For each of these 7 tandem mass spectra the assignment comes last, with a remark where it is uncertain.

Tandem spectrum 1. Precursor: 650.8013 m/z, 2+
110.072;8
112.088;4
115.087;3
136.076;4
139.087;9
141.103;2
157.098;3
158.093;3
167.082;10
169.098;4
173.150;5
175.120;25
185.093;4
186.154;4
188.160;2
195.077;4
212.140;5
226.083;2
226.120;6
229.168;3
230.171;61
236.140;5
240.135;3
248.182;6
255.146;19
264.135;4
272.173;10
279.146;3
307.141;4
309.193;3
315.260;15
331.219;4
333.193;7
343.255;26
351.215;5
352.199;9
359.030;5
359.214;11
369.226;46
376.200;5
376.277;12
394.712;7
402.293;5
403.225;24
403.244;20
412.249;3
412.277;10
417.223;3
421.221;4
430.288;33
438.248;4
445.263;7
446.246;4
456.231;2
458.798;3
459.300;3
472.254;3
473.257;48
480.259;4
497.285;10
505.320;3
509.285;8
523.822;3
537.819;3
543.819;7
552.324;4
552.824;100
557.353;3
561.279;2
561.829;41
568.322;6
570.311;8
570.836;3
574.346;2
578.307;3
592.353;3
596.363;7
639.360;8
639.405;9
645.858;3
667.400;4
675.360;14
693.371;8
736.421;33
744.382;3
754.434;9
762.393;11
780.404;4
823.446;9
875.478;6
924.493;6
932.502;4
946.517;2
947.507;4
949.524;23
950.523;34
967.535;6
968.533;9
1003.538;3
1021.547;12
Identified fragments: immonium R-NH3 = 112.09; y1-NH3 = 158.09; y1 = 175.12; whole tag = 230.17; y2-NH3 = 255.15; y2 = 272.17; a1 = 315.26; b1 = 343.26; y3-H2O = 351.22; y3-NH3 = 352.20; y3 = 369.23; a2 = 402.29; b2-H2O = 412.28; b2 = 430.29; y4-H3PO4 = 438.25; y5-H3PO4 = 509.29; b4-H3PO4 = 596.36; b5-H3PO4 = 667.40
Peptide call: [TMT6plex]-LSPS[Phospho]AS[Phospho]PPR [0.50]; alternatively [TMT6plex]-LS[Phospho]PSAS[Phospho]PPR [0.50]
The doubt is over which residue is modified.

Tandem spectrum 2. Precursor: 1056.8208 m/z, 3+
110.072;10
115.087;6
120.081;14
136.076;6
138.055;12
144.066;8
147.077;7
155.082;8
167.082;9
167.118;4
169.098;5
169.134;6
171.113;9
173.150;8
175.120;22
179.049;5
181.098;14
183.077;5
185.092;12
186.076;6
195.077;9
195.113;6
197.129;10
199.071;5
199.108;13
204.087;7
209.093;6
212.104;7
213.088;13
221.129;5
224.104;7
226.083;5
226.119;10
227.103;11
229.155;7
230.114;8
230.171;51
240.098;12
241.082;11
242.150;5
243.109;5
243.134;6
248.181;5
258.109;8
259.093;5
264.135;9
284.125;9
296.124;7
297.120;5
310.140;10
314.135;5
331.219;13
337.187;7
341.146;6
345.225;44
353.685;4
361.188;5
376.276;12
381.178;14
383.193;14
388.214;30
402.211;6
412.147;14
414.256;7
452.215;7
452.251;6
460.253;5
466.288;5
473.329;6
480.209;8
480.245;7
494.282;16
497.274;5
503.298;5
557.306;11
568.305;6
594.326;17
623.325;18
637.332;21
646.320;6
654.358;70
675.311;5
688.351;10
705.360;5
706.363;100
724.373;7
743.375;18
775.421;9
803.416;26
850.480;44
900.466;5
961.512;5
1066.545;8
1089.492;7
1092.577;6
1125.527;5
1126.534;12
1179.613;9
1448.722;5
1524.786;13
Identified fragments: immonium F = 120.08; immonium Y = 136.08; internal PG = 155.08; internal PP-CO = 167.12; internal PV-CO = 169.13; internal GL = 171.11; y1 = 175.12; internal PT-H2O = 181.10; internal DP-CO = 185.09; internal PP = 195.11; internal PV = 197.13; internal PT = 199.11; internal DP = 213.09; internal QP = 226.12; whole tag = 230.17; internal NQ = 243.11; internal PDA = 284.13; internal DPT-H2O = 296.12; internal PPD = 310.14; internal DPT = 314.14; b1 = 331.22; y3 = 345.23; internal PPDA = 381.18; internal PGLD = 383.19; y4 = 460.25; a2 = 466.29; internal PGLDP = 480.25; b2 = 494.28; y5 = 557.31; b3 = 623.33; y6-NH3 = 637.33; y6 = 654.36; internal PTFSNQ = 675.31; y13-H2O^2 = 705.36; b4-H3PO4 = 706.36; b5-H3PO4 = 803.42; y8 = 850.48; b6-H3PO4 = 900.47; y9-NH3 = 961.51; y10 = 1092.58; y21-H2O^2 = 1125.53; y11 = 1179.61; y14 = 1524.79
Peptide call: [TMT6plex]-TYET[Phospho]PPPS[Phospho]PGLDPTFSNQPVPPDAVR [0.98]
Backbone bonds with an ion: 12 of 25

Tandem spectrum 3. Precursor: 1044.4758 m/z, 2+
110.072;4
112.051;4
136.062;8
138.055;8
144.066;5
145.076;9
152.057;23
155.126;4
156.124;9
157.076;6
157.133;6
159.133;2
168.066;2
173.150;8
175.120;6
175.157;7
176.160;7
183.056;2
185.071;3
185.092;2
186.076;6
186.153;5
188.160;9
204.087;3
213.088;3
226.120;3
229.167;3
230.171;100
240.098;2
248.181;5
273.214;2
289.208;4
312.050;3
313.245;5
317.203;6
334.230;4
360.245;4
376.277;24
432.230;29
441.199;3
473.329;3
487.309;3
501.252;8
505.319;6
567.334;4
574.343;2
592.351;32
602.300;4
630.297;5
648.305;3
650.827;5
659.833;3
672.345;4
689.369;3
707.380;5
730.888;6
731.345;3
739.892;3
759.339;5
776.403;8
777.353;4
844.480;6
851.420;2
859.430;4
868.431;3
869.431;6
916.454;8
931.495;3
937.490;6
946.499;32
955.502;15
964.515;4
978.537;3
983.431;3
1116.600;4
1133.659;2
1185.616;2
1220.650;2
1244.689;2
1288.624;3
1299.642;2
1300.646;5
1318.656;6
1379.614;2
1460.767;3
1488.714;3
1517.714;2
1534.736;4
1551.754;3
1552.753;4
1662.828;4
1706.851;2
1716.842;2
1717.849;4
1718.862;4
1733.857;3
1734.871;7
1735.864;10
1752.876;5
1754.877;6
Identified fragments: whole tag = 230.17; a1 = 289.21; b1 = 317.20; y1 = 376.28; b2 = 432.23; y2-H2O = 487.31; b3-H3PO4 = 501.25; y2 = 505.32; y6-H3PO4^2 = 567.33; y3-H2O = 574.34; y3 = 592.35; b4-H3PO4 = 630.30; y4-H2O = 689.37; y4 = 707.38; b5-H3PO4 = 759.34; y5-H3PO4 = 776.40; b6-H3PO4 = 1116.60; y6-H3PO4 = 1133.66
Peptide call: [TMT6plex]-SDS[Phospho]EEK[TMT6plex]S[Phospho]DSEK[TMT6plex] [0.80]; alternatively [TMT6plex]-SDS[Phospho]EEK[TMT6plex]SDS[Phospho]EK[TMT6plex] [0.20]
The doubt is over which residue is modified.

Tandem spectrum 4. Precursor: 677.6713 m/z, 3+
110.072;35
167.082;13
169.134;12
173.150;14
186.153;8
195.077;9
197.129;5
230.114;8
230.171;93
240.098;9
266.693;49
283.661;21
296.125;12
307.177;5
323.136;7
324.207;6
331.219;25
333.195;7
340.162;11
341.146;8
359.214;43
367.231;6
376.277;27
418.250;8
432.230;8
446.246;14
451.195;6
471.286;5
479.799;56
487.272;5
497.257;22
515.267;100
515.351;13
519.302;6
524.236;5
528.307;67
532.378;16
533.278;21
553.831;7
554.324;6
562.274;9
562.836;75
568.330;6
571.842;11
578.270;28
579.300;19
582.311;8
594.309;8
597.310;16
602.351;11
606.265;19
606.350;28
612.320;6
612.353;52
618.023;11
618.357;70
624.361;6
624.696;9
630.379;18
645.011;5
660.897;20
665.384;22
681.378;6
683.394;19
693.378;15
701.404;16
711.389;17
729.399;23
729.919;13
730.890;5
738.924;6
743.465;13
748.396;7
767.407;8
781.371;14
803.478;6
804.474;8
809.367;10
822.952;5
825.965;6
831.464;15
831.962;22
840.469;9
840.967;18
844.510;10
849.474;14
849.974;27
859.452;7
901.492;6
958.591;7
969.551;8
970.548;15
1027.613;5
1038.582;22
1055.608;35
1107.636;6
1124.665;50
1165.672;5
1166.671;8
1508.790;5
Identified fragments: whole tag = 230.17; y2^2 = 266.69; y3^2 = 324.21; a1 = 331.22; b1 = 359.21; y1 = 376.28; a2 = 418.25; b2 = 446.25; y6-NH3^2 = 471.29; y6^2 = 479.80; b3-H3PO4 = 515.27; y2-NH3 = 515.35; y2 = 532.38; y8-H3PO4^2 = 562.84; b4-H3PO4 = 612.32; y3-NH3 = 630.38; prec-H3PO4^3 = 645.01; y10-H3PO4^2 = 660.90; b5-H3PO4 = 711.39; y4-NH3 = 743.47; a5 = 781.37; b5 = 809.37; y5-NH3 = 844.51; y6 = 958.59; y7-H3PO4 = 1027.61; y8-H3PO4 = 1124.67
Peptide call: [TMT6plex]-ESS[Phospho]PVPS[Phospho]PTLDRK[TMT6plex] [0.99]
Backbone bonds with an ion: 7 of 12

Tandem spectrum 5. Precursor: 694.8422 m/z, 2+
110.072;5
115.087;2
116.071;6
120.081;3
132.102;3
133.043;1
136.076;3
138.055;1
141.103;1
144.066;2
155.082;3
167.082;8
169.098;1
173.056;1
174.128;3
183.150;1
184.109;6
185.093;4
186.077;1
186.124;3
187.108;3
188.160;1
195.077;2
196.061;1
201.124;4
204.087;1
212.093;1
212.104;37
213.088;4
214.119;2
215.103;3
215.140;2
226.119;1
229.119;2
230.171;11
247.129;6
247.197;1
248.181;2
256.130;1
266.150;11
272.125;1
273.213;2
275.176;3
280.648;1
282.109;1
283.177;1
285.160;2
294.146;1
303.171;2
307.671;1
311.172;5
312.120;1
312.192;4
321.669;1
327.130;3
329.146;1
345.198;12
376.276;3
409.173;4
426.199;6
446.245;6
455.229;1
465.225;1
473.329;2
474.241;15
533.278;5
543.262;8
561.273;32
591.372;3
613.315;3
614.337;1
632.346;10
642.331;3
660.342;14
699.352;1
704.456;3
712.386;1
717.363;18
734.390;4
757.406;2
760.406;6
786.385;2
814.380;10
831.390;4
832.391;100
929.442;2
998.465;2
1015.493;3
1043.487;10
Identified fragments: whole tag = 230.17; y1 = 376.28; b2 = 446.25; b3 = 533.28; b5-H2O = 699.35; b5 = 717.36
Peptide call: [TMT6plex]-SESPSES[Phospho]K[TMT6plex] [0.30]; alternatively [TMT6plex]-DWVS[Phospho]DTK[TMT6plex] [0.25]; alternatively [TMT6plex]-DWVSDT[Phospho]K[TMT6plex] [0.15]

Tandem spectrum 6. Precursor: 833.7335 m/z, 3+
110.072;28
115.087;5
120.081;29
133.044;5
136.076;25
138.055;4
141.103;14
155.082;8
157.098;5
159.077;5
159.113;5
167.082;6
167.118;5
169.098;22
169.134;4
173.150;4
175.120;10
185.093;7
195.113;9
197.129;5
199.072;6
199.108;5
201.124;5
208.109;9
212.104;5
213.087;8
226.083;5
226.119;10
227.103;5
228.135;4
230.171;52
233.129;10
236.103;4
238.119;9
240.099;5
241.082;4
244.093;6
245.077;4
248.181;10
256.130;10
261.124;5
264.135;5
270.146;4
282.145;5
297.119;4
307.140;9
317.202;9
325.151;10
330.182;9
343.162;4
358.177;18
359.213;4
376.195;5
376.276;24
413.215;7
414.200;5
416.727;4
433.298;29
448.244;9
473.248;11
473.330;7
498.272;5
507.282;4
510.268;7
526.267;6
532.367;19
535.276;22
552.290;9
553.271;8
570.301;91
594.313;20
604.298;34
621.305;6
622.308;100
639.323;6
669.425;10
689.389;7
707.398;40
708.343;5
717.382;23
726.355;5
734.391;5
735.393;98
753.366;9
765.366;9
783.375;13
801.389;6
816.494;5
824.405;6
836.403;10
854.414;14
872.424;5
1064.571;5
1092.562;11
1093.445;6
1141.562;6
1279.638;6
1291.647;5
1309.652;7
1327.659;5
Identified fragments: immonium Y = 136.08; internal PA-CO = 141.10; internal PG = 155.08; internal AS = 159.08; internal PP-CO = 167.12; internal PA = 169.10; y1 = 175.12; internal PP = 195.11; internal SI = 201.12; whole tag = 230.17; internal PY-CO = 233.13; internal PAS-H2O = 238.12; internal PAS = 256.13; internal PY = 261.12; b1 = 317.20; internal PASS = 343.16; internal PPY = 358.18; y4 = 376.20; b2 = 448.24; y5 = 473.25; a3 = 507.28; internal PPYPA = 526.27; b3 = 535.28; y6-H2O = 552.29; y6-NH3 = 553.27; y6 = 570.30; a4 = 594.31; b4-H2O = 604.30; b4 = 622.31; y7-H3PO4 = 639.32; a5 = 707.40; b5-H2O = 717.38; y8-H3PO4 = 726.36; b5 = 735.39; y9-H3PO4 = 783.38; y10-H3PO4 = 854.41; a8 = 1064.57; b8 = 1092.56; y13-H3PO4 = 1141.56; y15-H3PO4 = 1309.65
Peptide call: [TMT6plex]-SMSSIPPYPASSLAGSS[Phospho]PPGSGR [0.85]; alternatively [TMT6plex]-SMSSIPPYPASSLAGS[Phospho]SPPGSGR [0.05]
The doubt is over which residue is modified.
Backbone bonds with an ion: 10 of 22

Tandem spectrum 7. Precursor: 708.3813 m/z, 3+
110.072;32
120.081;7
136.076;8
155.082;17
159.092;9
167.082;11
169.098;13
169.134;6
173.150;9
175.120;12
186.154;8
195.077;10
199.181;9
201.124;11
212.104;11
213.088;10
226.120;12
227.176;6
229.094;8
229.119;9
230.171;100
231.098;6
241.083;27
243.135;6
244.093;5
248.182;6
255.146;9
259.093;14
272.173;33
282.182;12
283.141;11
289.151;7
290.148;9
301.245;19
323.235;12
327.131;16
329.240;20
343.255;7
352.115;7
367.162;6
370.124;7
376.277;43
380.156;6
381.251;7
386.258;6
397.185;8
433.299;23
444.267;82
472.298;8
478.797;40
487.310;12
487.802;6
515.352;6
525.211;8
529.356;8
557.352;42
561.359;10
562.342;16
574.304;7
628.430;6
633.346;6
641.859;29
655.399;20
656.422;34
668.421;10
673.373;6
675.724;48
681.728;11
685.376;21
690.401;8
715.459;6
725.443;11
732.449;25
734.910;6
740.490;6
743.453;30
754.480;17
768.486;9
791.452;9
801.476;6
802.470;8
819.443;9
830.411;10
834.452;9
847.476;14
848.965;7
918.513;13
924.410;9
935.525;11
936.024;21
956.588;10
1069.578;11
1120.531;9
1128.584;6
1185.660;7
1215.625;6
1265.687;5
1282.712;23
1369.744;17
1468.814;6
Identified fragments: internal PGG = 212.10; whole tag = 230.17; a1 = 301.25; y3^2 = 323.24; internal PGGD = 327.13; b1 = 329.24; y1 = 376.28; y5-H3PO4^2 = 386.26; b2 = 444.27; y7-H3PO4^2 = 478.80; y2-NH3 = 515.35; a3 = 529.36; b3 = 557.35; y3-NH3 = 628.43; y11-H3PO4^2 = 641.86; b4 = 656.42; prec-H3PO4^3 = 675.72; y12-H3PO4^2 = 685.38; a5 = 715.46; b5-H2O = 725.44; y13-H3PO4^2 = 734.91; b5 = 743.45; y14-H3PO4^2 = 791.45; y15-H3PO4^2 = 848.97; y7-H3PO4 = 956.59; b9 = 1069.58; y10-H3PO4 = 1185.66; y11-H3PO4 = 1282.71; y12-H3PO4 = 1369.74; y13-H3PO4 = 1468.81
Peptide call: [TMT6plex]-VDIVSPGGDNAGS[Phospho]LRK[TMT6plex] [0.99]
Backbone bonds with an ion: 8 of 15

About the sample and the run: This one is from Mus musculus. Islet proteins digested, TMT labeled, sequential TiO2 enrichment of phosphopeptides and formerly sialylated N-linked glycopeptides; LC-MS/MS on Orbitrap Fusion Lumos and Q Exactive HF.